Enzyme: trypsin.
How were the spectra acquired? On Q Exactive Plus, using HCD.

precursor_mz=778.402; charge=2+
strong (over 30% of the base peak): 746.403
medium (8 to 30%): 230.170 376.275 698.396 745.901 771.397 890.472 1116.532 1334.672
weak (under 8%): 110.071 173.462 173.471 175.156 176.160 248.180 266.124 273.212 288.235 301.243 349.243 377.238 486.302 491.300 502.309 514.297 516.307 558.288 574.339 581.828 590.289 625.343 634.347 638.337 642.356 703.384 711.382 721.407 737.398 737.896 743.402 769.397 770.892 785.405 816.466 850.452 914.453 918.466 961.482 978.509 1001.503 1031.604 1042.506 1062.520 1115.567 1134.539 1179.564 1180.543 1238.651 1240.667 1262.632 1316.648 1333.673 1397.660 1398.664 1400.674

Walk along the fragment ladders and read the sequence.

In neutral form, the 2+ precursor at m/z 778.402 has a mass of 1554.789 Da.

y ladder from the C-terminus, baseline water + proton = 19.018:
y1 376.275: +357.257 = K(+229.16)
y2 491.300: +115.025 = D
y3 638.337: +147.037 = M(+15.99)
y4 785.405: +147.068 = F
y5 914.453: +129.048 = E
y6 1042.506: +128.053 = Q
y7 1179.564: +137.058 = H
Last y ion to whole peptide (MH+): 376.23 = F with the terminal +229.16

For the b series, read from the N-terminus and start from a proton (1.007):
b1 377.238: +376.231 = F with the terminal +229.16
b2 514.297: +137.059 = H
b3 642.356: +128.059 = Q
b4 771.397: +129.041 = E
b5 918.466: +147.069 = F
Whole peptide (MH+, less water) minus the last b ion: 619.32 = a gap, left open

Peptide matched to the spectrum: (+229.16)-FHQEFM(+15.99)DK(+229.16), computed mass 1554.791 Da.

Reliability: high, 99%
Fragment matches: 110.07 [H immonium]; 230.17 [intact tag]; 349.24 [a1]; 376.28 [y1]; 377.24 [b1]; 486.30 [a2]; 491.30 [y2]; 514.30 [b2]; 558.29 [y7-64^2]; 574.34 [y3-64]; 590.29 [y7^2]; 638.34 [y3]; 642.36 [b3]; 721.41 [y4-64]; 743.40 [a4]; 746.40 [precursor-64^2]; 769.40 [precursor-18^2]; 771.40 [b4]; 785.41 [y4]; 850.45 [y5-64]; 890.47 [a5]; 914.45 [y5]; 918.47 [b5]; 978.51 [y6-64]; 1001.50 [b6-64]; 1042.51 [y6]; 1115.57 [y7-64]; 1116.53 [b7-64]; 1179.56 [y7]